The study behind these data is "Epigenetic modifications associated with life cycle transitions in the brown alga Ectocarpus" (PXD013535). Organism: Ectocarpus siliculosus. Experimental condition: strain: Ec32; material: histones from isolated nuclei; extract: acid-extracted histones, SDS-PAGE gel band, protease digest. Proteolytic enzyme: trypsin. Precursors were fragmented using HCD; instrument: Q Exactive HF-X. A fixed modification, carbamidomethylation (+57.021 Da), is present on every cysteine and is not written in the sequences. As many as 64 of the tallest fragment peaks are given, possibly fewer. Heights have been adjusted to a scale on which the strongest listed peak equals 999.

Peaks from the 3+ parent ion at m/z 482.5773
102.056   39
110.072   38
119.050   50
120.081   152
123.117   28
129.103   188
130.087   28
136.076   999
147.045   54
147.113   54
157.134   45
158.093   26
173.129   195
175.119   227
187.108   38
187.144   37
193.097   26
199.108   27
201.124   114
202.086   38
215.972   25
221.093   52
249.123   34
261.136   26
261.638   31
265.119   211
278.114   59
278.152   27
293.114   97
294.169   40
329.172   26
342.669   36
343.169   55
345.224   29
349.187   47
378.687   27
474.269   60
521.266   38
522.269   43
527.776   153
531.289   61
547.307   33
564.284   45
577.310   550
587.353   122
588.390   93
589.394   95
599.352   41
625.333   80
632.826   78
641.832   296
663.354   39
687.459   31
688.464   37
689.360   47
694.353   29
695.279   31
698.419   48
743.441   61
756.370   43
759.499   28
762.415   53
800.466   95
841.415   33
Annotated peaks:
y1 +R	175.119
y4 +AVE	474.269
y5 +G	531.289
y6 +Y	694.353
y7 +F	841.415
y9++ +GR	527.776
y10++ +V	577.310
y11++ +E	641.832
b2 +YE	293.114
y1-NH3	158.093
y11-H2O++	632.826
a2	265.119
int. YG-CO	193.097
int. YG	221.093
Imm-E	102.056
Imm-F	120.081
Imm-Y	136.076
Suggested sequence: YEVGRFYGAVER [99%]
PTMs: none
Molecular formula: C66H96N18O19
Intensity explained: 55%
Cleavages seen: 8 of 11
Protein: Uncharacterized protein (Esi_0144_0067, D7FKJ3)
Location: 194-205
Protein's organism: Ectocarpus siliculosus
Precursor neutral mass: 1444.710 Da
Stretches of unproven order: G4-R5, A9-E11